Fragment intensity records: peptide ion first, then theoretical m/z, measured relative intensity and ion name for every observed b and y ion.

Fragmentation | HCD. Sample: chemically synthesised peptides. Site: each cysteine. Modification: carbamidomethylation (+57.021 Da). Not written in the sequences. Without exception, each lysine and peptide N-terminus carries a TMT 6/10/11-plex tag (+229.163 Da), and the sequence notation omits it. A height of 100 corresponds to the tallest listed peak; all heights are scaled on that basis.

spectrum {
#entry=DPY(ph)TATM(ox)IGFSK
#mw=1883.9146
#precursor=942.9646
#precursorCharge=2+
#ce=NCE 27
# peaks
345.1971 [100] (b1)
376.2757 [5] (y1)
463.3078 [5] (y2)
610.3762 [2] (y3)
667.3976 [9] (y4)
685.2796 [1] (b3)
770.8696 [8] (y11^2+)
780.4817 [4] (y5)
786.3273 [1] (b4)
857.3644 [2] (b5)
927.5171 [2] (y6)
958.4120 [1] (b6)
1028.5648 [1] (y7)
1218.5315 [2] (b8)
1540.7321 [18] (y11)
}

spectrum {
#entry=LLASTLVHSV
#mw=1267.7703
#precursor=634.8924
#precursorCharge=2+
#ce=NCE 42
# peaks
118.0863 [2] (y1)
205.1183 [6] (y2)
342.1772 [31] (y3)
343.2543 [41] (b1)
441.2456 [2] (y4)
456.3383 [39] (b2)
527.3754 [41] (b3)
576.3529 [1] (b9^2+)
614.4075 [44] (b4)
715.4551 [100] (b5)
828.5392 [54] (b6)
927.6076 [19] (b7)
}

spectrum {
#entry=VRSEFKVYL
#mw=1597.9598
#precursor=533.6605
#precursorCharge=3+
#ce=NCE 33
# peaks
132.1019 [22] (y1)
243.1735 [41] (b2^2+)
286.6895 [27] (b3^2+)
295.1652 [100] (y2)
329.2386 [14] (b1)
351.2108 [89] (b4^2+)
394.2336 [5] (y3)
424.7450 [19] (b5^2+)
603.3740 [49] (b6^2+)
635.8715 [14] (y8^2+)
652.9082 [62] (b7^2+)
734.4398 [22] (b8^2+)
751.4915 [16] (y4)
848.4828 [5] (b5)
898.5599 [32] (y5)
1027.6025 [5] (y6)
1114.6345 [5] (y7)
}

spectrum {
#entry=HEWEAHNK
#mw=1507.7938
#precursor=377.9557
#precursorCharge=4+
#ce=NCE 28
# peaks
184.1182 [50] (b1^2+)
248.6395 [23] (b2^2+)
314.1924 [42] (y3^2+)
340.5014 [43] (b6^3+)
341.6791 [28] (b3^2+)
349.7110 [47] (y4^2+)
367.2291 [100] (b1)
376.2757 [69] (y1)
406.2004 [52] (b4^2+)
414.2323 [63] (y5^2+)
441.7190 [48] (b5^2+)
490.3187 [93] (y2)
496.2717 [48] (b2)
507.2719 [61] (y6^2+)
510.2485 [14] (b6^2+)
571.7932 [13] (y7^2+)
811.3936 [9] (b4)
882.4307 [26] (b5)
}

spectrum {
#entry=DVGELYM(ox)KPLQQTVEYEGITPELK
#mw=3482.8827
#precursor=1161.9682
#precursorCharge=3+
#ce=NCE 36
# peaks
345.1971 [28] (b1)
358.2312 [4] (y4^2+)
376.2757 [43] (y1)
444.2656 [11] (b2)
489.3598 [28] (y2)
501.2870 [7] (b3)
618.4024 [4] (y3)
630.3297 [24] (b4)
705.8888 [11] (b8^2+)
715.4551 [100] (y4)
743.4137 [20] (b5)
816.5028 [43] (y5)
874.9865 [12] (b11^2+)
906.4770 [19] (b6)
929.5869 [9] (y6)
939.0158 [11] (b12^2+)
986.6083 [34] (y7)
989.5396 [19] (b13^2+)
1039.0739 [9] (b14^2+)
1053.5125 [5] (b7)
1103.5951 [11] (b15^2+)
1115.6510 [19] (y8)
1249.6481 [5] (b17^2+)
1278.1588 [5] (b18^2+)
1278.7142 [22] (y9)
1407.7568 [15] (y10)
1507.8231 [5] (b9)
}

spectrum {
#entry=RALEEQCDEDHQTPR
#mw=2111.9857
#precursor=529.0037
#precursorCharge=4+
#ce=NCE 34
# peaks
175.1190 [20] (y1)
272.1717 [20] (y2)
319.6721 [50] (y5^2+)
373.2194 [40] (y3)
377.1855 [40] (y6^2+)
414.7425 [20] (b5^2+)
441.7068 [20] (y7^2+)
478.7718 [20] (b6^2+)
501.2780 [70] (y4)
538.2456 [30] (b11^3+)
558.7871 [10] (b7^2+)
580.9318 [30] (b12^3+)
616.3005 [100] (b8^2+)
638.3369 [10] (y5)
680.8218 [30] (b9^2+)
738.3353 [100] (b10^2+)
}

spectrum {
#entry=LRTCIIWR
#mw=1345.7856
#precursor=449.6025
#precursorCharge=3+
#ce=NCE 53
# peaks
175.1190 [100] (y1)
250.1813 [10] (b2^2+)
300.7052 [5] (b3^2+)
343.2543 [34] (b1)
361.1983 [26] (y2)
380.7205 [10] (b4^2+)
437.2625 [2] (b5^2+)
474.2823 [18] (y3)
587.3664 [5] (y4)
600.4031 [6] (b3)
747.3970 [4] (y5)
848.4447 [3] (y6)
}

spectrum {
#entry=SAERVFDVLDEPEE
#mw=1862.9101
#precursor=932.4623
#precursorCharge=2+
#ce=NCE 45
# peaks
148.0604 [6] (y1)
277.1030 [6] (y2)
317.2022 [14] (b1)
374.1558 [17] (y3)
388.2393 [14] (b2)
517.2819 [27] (b3)
517.7770 [100] (b7^2+)
567.3113 [5] (b8^2+)
623.8533 [5] (b9^2+)
673.3831 [10] (b4)
681.3668 [15] (b10^2+)
772.4515 [3] (b5)
919.5199 [3] (b6)
1034.5469 [31] (b7)
1133.6152 [5] (b8)
1361.7262 [8] (b10)
}

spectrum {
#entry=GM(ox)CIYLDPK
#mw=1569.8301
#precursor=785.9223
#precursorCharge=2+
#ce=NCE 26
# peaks
376.2757 [1] (y1)
473.3285 [100] (y2)
588.3555 [3] (y3)
701.4395 [2] (y4)
707.3418 [3] (b4)
864.5028 [3] (y5)
870.4051 [2] (b5)
983.4892 [3] (b6)
1098.5161 [98] (b7)
1137.6176 [1] (y7)
}

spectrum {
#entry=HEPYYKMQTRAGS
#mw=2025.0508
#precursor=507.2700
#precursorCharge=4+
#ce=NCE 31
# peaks
248.6395 [23] (b2^2+)
297.1659 [95] (b3^2+)
367.2291 [59] (b1)
378.6975 [32] (b4^2+)
390.2096 [41] (y4)
426.2412 [100] (b6^3+)
460.2292 [9] (b5^2+)
469.9214 [14] (b7^3+)
491.2572 [95] (y5)
496.2717 [100] (b2)
510.9361 [23] (y11^3+)
512.6075 [14] (b8^3+)
546.2901 [14] (b9^3+)
554.3107 [91] (y8^2+)
619.3158 [41] (y6)
635.8424 [95] (y9^2+)
638.8582 [50] (b6^2+)
704.3784 [23] (b7^2+)
717.3741 [23] (y10^2+)
750.3563 [18] (y7)
756.3878 [23] (b4)
765.9005 [23] (y11^2+)
768.4077 [5] (b8^2+)
}

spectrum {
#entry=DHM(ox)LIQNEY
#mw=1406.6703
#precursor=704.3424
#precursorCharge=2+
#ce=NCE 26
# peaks
182.0812 [3] (y1)
311.1237 [3] (y2)
345.1971 [3] (b1)
371.6914 [33] (b4^2+)
425.1667 [10] (y3)
428.2334 [19] (b5^2+)
482.2561 [10] (b2)
492.2627 [41] (b6^2+)
549.2842 [48] (b7^2+)
553.2253 [15] (y4)
613.8055 [100] (b8^2+)
629.2914 [14] (b3)
666.3093 [3] (y5)
742.3755 [33] (b4)
855.4596 [78] (b5)
983.5182 [35] (b6)
1097.5610 [6] (b7)
}

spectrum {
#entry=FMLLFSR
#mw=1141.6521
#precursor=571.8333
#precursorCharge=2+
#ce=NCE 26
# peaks
175.1190 [76] (y1)
262.1510 [8] (y2)
377.2386 [40] (b1)
409.2194 [10] (y3)
508.2791 [20] (b2)
522.3035 [13] (y4)
621.3632 [41] (b3)
635.3875 [16] (y5)
734.4473 [100] (b4)
766.4280 [47] (y6)
881.5156 [80] (b5)
968.5477 [58] (b6)
}